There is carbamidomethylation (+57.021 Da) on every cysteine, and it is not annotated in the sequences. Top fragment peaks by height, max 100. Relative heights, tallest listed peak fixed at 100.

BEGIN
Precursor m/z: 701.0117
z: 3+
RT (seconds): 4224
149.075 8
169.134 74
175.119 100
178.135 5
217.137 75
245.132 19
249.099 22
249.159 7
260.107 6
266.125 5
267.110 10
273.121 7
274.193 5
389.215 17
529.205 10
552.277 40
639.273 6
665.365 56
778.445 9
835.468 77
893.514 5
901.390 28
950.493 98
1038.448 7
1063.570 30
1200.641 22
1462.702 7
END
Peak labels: 175.119 is y1 +R | 389.215 is y3 +VD | 552.277 is y4 +Y | 665.365 is y5 +L | 778.445 is y6 +I | 835.468 is y7 +G | 950.493 is y8 +D | 1063.570 is y9 +L | 1200.641 is y10 +H | 245.132 is b2 +IM | 901.390 is b7 | 1038.448 is b8 +H | 273.121 is y2-NH3 | 217.137 is a2 | 249.099 is internal HE-H2O | 260.107 is internal MQ | 266.125 is internal QH | 267.110 is internal HE | 529.205 is internal HEFD
Peptide call: IMQHEFDHLDGILYVDR
Probability correct: 0.99
Close rivals: n/a
Modifications: none
Chemical formula: C94H141N25O28S
Theoretical neutral mass: 2100.0099 Da
Matched intensity: 85%
Bonds covered: 10 of 16
Measured neutral mass: 2100.013 Da

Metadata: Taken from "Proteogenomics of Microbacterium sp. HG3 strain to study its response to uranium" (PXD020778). This one is from Microbacterium sp. Experimental condition: strain: HG3. Digestion: trypsin. Which instrument? Q Exactive HF.